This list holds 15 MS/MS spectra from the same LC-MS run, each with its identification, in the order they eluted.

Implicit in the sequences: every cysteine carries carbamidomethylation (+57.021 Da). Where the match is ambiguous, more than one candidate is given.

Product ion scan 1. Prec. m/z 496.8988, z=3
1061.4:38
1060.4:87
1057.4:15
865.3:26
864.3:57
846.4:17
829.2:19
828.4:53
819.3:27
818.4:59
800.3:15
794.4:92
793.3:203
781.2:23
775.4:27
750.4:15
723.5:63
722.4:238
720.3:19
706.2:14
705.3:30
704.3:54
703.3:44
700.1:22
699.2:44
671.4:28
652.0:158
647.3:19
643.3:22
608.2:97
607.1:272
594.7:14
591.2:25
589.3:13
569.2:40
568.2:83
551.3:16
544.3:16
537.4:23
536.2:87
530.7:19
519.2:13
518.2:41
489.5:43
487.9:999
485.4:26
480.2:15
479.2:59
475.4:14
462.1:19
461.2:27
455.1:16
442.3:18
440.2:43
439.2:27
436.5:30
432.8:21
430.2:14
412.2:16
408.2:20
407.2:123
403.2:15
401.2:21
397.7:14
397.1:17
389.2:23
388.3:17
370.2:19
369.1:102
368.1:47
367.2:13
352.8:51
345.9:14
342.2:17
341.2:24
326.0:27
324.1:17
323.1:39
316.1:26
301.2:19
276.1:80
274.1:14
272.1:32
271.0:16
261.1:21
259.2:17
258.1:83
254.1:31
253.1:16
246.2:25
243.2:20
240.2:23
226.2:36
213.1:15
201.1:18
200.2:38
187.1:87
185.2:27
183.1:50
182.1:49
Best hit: DAGGKPDQESEEVK, 90%
Annotation:
m/z 187.1: b2
m/z 246.2: y2
m/z 591.2: y5
m/z 652.0: y12^2+
m/z 1060.4: y9
m/z 1061.4: y9 M+1

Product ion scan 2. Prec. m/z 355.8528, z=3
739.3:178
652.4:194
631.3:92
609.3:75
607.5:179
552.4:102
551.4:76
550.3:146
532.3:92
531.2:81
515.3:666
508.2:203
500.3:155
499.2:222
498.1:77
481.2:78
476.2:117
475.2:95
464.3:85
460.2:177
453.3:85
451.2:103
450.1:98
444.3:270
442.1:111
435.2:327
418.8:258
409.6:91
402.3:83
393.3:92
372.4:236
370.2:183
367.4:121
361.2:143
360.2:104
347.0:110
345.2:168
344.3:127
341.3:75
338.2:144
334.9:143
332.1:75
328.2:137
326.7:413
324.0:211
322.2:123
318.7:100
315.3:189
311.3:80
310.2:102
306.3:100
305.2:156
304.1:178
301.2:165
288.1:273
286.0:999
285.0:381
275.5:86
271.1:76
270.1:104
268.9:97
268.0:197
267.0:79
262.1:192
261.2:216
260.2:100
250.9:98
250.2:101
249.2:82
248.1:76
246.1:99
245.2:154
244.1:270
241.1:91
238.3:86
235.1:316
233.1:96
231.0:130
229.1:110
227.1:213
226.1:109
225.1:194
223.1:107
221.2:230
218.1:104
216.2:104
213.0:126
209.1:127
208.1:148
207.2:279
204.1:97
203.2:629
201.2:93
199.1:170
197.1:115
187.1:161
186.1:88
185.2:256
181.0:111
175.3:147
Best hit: RSQSGDFLR, 98%
Annotation:
m/z 244.1: b2
m/z 288.1: y2
m/z 435.2: y3
m/z 498.1: b5-18
m/z 550.3: y4
m/z 631.3: b6

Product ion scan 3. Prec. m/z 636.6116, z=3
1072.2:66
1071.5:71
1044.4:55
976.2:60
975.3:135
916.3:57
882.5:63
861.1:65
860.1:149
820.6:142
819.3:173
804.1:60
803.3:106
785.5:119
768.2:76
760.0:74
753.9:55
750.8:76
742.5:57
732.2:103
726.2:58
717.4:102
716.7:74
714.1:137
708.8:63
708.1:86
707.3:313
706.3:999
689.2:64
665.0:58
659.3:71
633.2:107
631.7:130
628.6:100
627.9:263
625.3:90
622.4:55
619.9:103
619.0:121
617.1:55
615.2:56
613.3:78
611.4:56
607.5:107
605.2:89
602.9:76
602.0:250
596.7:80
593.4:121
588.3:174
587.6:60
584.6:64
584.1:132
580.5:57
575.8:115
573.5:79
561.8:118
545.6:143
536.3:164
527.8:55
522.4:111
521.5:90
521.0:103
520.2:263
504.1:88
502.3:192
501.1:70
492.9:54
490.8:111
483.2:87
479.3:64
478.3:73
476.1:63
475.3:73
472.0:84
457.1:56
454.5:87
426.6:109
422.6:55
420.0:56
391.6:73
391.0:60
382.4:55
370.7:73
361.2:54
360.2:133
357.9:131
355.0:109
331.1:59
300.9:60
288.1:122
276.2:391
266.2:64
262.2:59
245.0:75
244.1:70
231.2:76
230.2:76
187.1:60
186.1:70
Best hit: KDEAGSSGAGDNLADEDTR, 99%
Annotation:
m/z 244.1: b2
m/z 276.2: y2
m/z 355.0: b3-18
m/z 483.2: b5-18
m/z 501.1: b5
m/z 520.2: y4
m/z 521.0: y4 M+1
m/z 536.3: b12-18^2+
m/z 545.6: b12^2+
m/z 588.3: b6
m/z 602.0: b13^2+
m/z 706.3: y6
m/z 707.3: y6 M+1
m/z 732.2: b8
m/z 803.3: b9
m/z 804.1: b9 M+1
m/z 819.3: y7
m/z 860.1: b10
m/z 861.1: b10 M+1
m/z 975.3: b11
m/z 976.2: b11 M+1

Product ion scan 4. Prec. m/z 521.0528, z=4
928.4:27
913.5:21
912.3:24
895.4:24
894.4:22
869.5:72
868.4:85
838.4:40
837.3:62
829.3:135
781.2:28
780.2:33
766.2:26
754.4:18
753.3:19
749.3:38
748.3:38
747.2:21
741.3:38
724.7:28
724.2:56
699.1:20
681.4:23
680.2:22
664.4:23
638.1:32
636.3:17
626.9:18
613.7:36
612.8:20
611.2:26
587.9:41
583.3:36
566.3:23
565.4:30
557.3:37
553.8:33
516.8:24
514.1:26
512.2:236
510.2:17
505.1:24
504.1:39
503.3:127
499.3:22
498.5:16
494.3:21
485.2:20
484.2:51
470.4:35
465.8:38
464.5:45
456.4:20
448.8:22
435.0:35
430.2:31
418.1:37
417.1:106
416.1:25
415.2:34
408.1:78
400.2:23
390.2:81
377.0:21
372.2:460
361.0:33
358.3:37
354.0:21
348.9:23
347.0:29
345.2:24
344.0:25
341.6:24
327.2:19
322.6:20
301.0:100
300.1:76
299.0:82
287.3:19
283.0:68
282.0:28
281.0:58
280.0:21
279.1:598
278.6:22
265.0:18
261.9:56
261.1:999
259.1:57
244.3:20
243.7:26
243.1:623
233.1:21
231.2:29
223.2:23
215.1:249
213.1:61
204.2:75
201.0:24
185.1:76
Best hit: EIKILRQLTHQSIINM(+15.99)K, 90%
Annotation:
m/z 215.1: a2
m/z 243.1: b2
m/z 261.1: y4^2+
m/z 299.0: b5^2+
m/z 390.2: y3-18
m/z 484.2: b4
m/z 485.2: b4 M+1
m/z 503.3: y4-18
m/z 504.1: y4-18 M+1

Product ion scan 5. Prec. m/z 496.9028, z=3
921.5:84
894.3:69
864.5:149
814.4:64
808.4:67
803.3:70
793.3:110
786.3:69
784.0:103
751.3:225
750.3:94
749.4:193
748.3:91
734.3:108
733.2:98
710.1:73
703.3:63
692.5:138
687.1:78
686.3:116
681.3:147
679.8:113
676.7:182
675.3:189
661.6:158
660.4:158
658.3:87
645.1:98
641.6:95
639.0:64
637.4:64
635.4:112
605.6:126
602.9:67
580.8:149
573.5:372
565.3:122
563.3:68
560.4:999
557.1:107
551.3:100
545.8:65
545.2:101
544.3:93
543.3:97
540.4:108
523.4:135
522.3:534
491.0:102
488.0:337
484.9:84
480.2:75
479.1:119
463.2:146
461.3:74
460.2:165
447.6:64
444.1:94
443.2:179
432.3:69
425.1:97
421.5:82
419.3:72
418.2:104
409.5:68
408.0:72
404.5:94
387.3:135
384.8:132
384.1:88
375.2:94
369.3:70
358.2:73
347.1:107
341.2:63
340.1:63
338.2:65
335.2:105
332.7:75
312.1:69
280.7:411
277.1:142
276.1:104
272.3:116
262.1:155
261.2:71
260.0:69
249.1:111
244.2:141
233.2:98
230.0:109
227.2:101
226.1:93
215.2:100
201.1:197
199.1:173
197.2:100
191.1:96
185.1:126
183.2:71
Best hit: LLCEGLQDPQCR, 99%
Annotation:
m/z 227.2: b2
m/z 280.7: y4^2+
m/z 335.2: y2
m/z 369.3: b3-18
m/z 387.3: b3
m/z 408.0: b7^2+
m/z 463.2: y3
m/z 560.4: y4
m/z 573.5: b5
m/z 675.3: y5
m/z 803.3: y6
m/z 814.4: b7

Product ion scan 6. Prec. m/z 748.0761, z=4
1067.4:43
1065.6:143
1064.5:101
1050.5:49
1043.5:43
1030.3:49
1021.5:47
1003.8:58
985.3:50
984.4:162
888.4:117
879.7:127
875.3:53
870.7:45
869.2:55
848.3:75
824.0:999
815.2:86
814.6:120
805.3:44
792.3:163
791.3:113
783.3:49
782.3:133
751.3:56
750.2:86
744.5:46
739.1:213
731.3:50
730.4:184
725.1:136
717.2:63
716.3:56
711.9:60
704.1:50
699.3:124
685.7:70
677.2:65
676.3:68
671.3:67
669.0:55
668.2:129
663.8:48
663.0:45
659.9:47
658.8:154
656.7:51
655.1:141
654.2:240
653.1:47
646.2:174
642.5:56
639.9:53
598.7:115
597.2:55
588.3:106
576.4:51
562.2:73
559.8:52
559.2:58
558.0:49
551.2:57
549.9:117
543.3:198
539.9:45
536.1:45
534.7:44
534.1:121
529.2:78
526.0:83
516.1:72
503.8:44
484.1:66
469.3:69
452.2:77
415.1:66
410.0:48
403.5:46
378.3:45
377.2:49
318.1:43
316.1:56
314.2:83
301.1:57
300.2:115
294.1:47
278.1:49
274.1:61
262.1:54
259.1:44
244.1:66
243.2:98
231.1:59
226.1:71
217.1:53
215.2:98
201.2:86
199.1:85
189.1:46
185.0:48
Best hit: KPENPSESDTEEPTICGPTQDDFHMK, 99%
Annotation:
m/z 226.1: b2
m/z 278.1: y2
m/z 415.1: y3
m/z 469.3: b4
m/z 543.3: b10^2+
m/z 549.9: y14^3+
m/z 588.3: y10^2+
m/z 668.2: y11^2+
m/z 725.1: y12^2+
m/z 782.3: b7
m/z 783.3: b7 M+1
m/z 792.3: y6
m/z 824.0: y14^2+
m/z 888.4: y15^2+
m/z 984.4: b9
m/z 985.3: b9 M+1
m/z 1021.5: y8

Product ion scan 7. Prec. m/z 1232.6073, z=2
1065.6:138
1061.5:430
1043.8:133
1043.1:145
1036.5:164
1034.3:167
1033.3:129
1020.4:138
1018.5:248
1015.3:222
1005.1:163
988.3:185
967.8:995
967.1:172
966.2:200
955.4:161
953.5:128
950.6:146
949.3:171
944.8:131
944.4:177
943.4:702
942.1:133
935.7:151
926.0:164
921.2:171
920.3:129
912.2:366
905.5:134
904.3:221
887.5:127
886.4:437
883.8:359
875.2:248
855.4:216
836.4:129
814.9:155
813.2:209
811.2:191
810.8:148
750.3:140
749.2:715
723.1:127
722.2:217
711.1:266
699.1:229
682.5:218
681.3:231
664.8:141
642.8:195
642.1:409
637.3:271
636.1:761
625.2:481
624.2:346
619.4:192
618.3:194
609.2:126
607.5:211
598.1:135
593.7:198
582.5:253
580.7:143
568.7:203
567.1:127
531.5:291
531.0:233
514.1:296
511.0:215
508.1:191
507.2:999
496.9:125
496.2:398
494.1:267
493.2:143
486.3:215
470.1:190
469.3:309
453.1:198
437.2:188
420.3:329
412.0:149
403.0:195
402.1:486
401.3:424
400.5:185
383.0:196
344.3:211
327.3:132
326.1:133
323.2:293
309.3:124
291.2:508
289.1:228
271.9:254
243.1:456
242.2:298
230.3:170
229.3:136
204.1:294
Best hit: GGQTGLQGPGLSVSGPQGHLESESGK, 99%
Annotation:
m/z 204.1: y2
m/z 243.1: b3
m/z 291.2: y3
m/z 326.1: b4-18
m/z 344.3: b4
m/z 401.3: b5
m/z 420.3: y4
m/z 486.3: a6
m/z 496.2: b6-18
m/z 507.2: y5
m/z 508.1: y5 M+1
m/z 514.1: b6
m/z 624.2: b7-18
m/z 636.1: y6
m/z 637.3: y6 M+1
m/z 642.1: b7
m/z 681.3: b8-18
m/z 749.2: y7
m/z 750.3: y7 M+1
m/z 836.4: b10-17
m/z 883.8: y18^2+
m/z 886.4: y8
m/z 887.5: y8 M+1
m/z 912.2: y19^2+
m/z 943.4: y9
m/z 944.4: y9 M+1
m/z 1036.5: b12-17
m/z 1061.5: y22^2+

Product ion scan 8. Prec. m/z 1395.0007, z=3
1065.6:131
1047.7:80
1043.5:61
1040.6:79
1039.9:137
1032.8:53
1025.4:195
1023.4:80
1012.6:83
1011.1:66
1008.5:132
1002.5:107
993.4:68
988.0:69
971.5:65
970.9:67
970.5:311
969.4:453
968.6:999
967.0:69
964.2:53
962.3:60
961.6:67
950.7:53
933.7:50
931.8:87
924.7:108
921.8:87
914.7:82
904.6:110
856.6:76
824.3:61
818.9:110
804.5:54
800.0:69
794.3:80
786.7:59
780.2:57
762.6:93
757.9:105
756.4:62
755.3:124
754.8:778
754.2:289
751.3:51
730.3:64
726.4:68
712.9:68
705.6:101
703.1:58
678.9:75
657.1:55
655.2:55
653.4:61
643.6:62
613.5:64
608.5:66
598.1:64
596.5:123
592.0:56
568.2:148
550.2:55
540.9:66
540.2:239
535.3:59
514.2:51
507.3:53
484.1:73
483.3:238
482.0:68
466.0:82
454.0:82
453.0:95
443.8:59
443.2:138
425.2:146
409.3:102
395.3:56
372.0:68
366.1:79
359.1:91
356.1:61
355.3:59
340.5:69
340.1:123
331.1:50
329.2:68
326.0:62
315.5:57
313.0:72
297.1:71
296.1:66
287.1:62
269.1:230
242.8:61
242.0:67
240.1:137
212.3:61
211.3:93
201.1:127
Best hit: LSAGAAPSEESPERPVEPTEEQQQQPPTEDPQFLHQAK, 90%
Annotation:
m/z 201.1: b2
m/z 483.3: y4
m/z 484.1: y4 M+1
m/z 568.2: b7
m/z 596.5: y5
m/z 726.4: y6-17
m/z 968.6: y8
m/z 969.4: y8 M+1
m/z 1065.6: y9-18

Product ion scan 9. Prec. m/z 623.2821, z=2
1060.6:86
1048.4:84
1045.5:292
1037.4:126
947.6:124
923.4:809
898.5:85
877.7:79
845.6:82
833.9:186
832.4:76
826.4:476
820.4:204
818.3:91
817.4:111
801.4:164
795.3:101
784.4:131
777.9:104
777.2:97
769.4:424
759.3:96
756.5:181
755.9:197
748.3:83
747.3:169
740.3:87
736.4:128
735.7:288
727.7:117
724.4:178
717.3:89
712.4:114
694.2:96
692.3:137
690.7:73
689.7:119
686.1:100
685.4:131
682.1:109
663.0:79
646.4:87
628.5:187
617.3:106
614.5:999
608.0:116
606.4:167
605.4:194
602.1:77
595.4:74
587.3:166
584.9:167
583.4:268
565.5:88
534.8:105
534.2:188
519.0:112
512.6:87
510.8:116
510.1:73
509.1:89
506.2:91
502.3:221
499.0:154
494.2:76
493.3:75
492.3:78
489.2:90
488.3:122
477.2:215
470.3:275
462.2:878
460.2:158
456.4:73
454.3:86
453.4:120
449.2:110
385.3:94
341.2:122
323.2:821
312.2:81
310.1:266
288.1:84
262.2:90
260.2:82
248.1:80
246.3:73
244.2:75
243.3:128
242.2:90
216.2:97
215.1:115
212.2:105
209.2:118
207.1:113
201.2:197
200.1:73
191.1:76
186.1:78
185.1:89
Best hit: (-17.03)-QPNPGGELCYK, 99%
Annotation:
m/z 191.1: b2-18
m/z 209.2: b2
m/z 310.1: y2
m/z 323.2: b3
m/z 385.3: y6^2+
m/z 460.2: b5-17
m/z 462.2: y8^2+
m/z 470.3: y3
m/z 477.2: b5
m/z 534.2: b6
m/z 583.4: y4
m/z 614.5: precursor-18^2+
m/z 712.4: y5
m/z 759.3: b8-17
m/z 769.4: y6
m/z 826.4: y7
m/z 923.4: y8
m/z 1037.4: y9

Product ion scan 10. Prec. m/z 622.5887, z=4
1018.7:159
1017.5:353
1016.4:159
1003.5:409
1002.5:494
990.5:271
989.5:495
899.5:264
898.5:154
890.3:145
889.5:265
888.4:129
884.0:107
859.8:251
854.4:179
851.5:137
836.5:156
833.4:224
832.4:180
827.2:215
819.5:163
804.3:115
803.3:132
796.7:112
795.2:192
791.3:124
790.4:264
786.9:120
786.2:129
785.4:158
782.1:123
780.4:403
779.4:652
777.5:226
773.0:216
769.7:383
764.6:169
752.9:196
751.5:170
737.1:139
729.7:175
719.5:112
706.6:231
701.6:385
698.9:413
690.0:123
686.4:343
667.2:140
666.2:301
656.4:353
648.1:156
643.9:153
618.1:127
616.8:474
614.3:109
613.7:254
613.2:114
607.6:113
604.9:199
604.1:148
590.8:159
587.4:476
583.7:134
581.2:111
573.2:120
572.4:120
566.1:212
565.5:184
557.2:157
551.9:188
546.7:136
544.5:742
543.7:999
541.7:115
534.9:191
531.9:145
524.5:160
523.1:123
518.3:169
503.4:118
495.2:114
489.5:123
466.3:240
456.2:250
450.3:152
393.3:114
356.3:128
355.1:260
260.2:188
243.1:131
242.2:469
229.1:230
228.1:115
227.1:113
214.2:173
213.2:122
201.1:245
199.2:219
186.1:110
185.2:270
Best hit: RNLPAHGGQNQLDTSEISLPVLK, 99%
Annotation:
m/z 242.2: y2-18
m/z 260.2: y2
m/z 456.2: y4
m/z 587.4: b11^2+
m/z 643.9: b12^2+
m/z 656.4: y6
m/z 701.6: b13^2+
m/z 769.7: y7
m/z 779.4: y14^2+
m/z 803.3: b8
m/z 898.5: y8

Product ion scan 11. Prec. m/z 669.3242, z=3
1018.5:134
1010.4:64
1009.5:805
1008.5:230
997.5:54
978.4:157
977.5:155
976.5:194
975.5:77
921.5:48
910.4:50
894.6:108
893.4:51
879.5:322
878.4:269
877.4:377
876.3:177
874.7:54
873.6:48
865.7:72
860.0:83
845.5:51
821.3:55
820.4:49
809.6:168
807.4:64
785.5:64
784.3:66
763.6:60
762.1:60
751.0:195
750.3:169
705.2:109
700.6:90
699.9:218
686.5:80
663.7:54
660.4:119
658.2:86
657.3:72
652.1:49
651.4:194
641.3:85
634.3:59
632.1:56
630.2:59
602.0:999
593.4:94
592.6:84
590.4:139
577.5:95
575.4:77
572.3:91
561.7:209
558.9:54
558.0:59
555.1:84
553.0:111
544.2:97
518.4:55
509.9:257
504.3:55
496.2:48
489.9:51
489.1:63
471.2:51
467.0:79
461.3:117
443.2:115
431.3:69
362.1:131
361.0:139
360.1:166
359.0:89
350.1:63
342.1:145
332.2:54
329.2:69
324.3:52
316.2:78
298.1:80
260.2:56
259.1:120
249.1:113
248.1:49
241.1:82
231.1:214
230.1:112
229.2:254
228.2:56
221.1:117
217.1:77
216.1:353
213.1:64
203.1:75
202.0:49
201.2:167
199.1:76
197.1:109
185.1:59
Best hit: EETFTPVPSPHYMEITK, 99%
Annotation:
m/z 231.1: a2 or y2-17
m/z 241.1: b2-18
m/z 248.1: y2
m/z 259.1: b2
m/z 332.2: a3
m/z 342.1: b3-18
m/z 360.1: b3
m/z 509.9: y8^2+
m/z 602.0: y10^2+
m/z 651.4: y11^2+
m/z 699.9: y12^2+
m/z 705.2: b6
m/z 784.3: y6
m/z 879.5: b15^2+
m/z 1018.5: y8

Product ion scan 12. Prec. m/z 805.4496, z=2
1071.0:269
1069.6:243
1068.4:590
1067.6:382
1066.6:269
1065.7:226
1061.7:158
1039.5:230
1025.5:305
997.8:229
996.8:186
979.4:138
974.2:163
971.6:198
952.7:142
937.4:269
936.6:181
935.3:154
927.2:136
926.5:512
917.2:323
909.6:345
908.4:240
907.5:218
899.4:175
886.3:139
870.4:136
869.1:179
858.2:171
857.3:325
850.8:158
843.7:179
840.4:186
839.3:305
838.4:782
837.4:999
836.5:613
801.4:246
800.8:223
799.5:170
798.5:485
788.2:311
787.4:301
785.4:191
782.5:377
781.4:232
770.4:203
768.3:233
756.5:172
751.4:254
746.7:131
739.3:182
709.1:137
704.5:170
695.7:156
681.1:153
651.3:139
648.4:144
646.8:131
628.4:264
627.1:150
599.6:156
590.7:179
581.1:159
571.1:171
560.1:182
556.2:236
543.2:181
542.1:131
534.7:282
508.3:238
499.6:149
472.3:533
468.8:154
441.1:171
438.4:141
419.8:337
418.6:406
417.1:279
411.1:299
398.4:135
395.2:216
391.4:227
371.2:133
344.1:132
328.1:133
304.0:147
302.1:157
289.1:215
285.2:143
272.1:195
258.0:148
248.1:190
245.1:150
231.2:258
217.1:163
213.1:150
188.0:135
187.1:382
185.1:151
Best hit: TEIQLVQGLGVPAER, 99%
Annotation:
m/z 213.1: b2-18
m/z 231.2: b2
m/z 344.1: b3
m/z 472.3: y4 or b4
m/z 628.4: y6
m/z 798.5: y8
m/z 799.5: y8 M+1
m/z 926.5: y9
m/z 1025.5: y10

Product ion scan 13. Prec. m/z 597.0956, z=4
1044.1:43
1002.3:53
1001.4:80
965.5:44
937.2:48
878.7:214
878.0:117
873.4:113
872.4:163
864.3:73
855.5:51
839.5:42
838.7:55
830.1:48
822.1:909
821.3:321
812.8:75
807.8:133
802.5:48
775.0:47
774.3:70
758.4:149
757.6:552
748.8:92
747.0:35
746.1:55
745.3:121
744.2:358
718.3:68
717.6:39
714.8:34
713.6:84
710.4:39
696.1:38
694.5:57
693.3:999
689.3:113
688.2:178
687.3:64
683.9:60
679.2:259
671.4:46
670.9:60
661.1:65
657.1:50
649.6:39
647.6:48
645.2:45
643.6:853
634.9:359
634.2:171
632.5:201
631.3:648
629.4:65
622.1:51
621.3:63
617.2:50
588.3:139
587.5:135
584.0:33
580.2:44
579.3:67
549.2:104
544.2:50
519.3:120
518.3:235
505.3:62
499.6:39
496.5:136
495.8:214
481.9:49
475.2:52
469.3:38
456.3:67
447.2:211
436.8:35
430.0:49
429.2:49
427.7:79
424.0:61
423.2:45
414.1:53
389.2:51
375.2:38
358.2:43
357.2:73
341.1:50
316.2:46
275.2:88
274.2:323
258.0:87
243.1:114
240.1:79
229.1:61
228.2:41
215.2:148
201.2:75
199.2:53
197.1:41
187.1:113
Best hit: RVVLPTRPAPPTVEQILEDVR, 99%
Annotation:
m/z 228.2: a2
m/z 274.2: y2
m/z 389.2: y3
m/z 495.8: b9^2+
m/z 518.3: y4
m/z 631.3: y5
m/z 634.9: b12-18^2+ or b12-17^2+
m/z 643.6: b12^2+
m/z 693.3: b13^2+
m/z 757.6: b14^2+
m/z 821.3: b15^2+
m/z 855.5: y7-17
m/z 872.4: y7
m/z 873.4: y7 M+1
m/z 878.0: b16^2+
m/z 1001.4: y8
m/z 1002.3: y8 M+1

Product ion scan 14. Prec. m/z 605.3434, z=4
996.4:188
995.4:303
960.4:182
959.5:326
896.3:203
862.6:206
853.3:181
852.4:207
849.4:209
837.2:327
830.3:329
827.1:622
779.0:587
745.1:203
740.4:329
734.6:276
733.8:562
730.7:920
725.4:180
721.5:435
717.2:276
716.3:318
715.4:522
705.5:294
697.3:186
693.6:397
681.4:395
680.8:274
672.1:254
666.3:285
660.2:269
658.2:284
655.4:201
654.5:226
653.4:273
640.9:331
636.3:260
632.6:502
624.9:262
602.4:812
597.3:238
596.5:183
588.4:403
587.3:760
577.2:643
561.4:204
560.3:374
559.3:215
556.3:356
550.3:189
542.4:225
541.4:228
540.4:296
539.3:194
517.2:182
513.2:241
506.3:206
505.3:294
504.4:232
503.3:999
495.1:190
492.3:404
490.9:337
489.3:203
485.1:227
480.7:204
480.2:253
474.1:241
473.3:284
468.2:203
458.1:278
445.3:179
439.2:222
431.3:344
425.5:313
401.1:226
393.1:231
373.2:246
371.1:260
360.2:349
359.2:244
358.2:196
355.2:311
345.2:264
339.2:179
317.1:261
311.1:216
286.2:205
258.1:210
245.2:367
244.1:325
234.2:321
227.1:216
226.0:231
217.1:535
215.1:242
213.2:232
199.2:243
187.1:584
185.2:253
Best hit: QDQIQQVVNHGLVPFLVGVLSK, 99%
Annotation:
m/z 226.0: b2-18
m/z 234.2: y2
m/z 244.1: b2
m/z 468.2: b4-17
m/z 485.1: b4
m/z 503.3: y5
m/z 504.4: y5 M+1
m/z 560.3: y16^3+
m/z 602.4: y6
m/z 680.8: b12^2+
m/z 715.4: y7
m/z 716.3: y7 M+1
m/z 730.7: b13^2+
m/z 740.4: y14^2+
m/z 779.0: b14^2+
m/z 852.4: b15^2+
m/z 862.6: y8
m/z 959.5: y9
m/z 960.4: y9 M+1

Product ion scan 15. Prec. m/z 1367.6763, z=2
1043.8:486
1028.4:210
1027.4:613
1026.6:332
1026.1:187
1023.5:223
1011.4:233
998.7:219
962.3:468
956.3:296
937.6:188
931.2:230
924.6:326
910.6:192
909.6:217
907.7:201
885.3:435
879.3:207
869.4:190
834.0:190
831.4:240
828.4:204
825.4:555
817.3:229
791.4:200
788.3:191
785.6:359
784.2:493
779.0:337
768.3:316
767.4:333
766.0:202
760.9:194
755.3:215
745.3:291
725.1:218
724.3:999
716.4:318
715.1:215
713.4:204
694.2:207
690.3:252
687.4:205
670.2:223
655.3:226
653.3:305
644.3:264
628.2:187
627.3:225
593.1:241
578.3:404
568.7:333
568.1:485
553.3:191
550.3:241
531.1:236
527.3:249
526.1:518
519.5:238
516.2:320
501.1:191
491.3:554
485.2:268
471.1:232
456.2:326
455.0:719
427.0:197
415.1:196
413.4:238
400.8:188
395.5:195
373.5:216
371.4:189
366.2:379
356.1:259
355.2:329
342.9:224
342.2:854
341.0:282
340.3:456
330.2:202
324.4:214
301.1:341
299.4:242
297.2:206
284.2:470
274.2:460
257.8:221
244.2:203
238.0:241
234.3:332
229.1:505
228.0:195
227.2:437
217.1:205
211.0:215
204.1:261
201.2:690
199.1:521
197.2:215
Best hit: MPIPELDLSELEGLGLSDTPTYESK, 99%
Annotation:
m/z 201.2: a2
m/z 211.0: b2-18
m/z 217.1: y2-17
m/z 229.1: b2
m/z 234.3: y2
m/z 342.2: b3
m/z 526.1: y4
m/z 550.3: b5-18
m/z 627.3: y5
m/z 724.3: y6
m/z 725.1: y6 M+1
m/z 825.4: y7
m/z 1027.4: y9
m/z 1028.4: y9 M+1

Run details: The sample was taken from Mus musculus. The study asks which proteins the TP53 target E3 ubiquitin ligase RNF144B controls during suppression of transformation. Oncogene-expressing (E1A and HRas G12V) mouse embryonic fibroblasts carrying a control shRNA against Renilla luciferase or an shRNA against Rnf144b were compared by label-free steady-state proteomics in three biological replicates each. Experimental condition: material: oncogene-expressing (E1A, HRas G12V) mouse embryonic fibroblasts; genotype: Rnf144b knockdown (shRNA); medium: DMEM with 10% FBS. Proteins were cut into peptides with trypsin. Acquisition: HCD on Orbitrap Eclipse. The fragment scans are low resolution (about ±0.5 m/z).